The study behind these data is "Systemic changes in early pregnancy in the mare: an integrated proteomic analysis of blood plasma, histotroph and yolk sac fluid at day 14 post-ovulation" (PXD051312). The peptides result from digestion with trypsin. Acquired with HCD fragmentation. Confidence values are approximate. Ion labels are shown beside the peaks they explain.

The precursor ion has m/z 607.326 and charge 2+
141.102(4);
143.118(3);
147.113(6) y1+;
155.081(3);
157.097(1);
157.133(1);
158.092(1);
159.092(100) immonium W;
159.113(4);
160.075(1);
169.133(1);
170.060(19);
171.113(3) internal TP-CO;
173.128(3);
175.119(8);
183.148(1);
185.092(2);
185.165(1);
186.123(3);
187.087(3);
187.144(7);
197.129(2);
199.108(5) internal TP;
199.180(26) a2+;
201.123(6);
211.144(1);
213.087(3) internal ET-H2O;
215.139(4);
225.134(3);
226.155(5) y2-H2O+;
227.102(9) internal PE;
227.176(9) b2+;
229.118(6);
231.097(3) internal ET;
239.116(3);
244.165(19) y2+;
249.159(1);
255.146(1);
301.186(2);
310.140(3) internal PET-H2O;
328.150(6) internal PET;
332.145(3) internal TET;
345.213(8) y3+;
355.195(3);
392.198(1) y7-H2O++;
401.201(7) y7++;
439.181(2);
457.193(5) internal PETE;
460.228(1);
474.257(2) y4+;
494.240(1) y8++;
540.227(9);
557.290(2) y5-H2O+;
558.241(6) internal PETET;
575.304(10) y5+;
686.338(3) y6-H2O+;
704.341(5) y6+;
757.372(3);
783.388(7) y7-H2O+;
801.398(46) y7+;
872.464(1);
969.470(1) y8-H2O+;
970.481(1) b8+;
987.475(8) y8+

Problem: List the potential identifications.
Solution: LLWPETETPK (prob. 0.99)

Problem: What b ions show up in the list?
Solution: b2 and b8.

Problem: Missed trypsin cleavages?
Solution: No missed sites.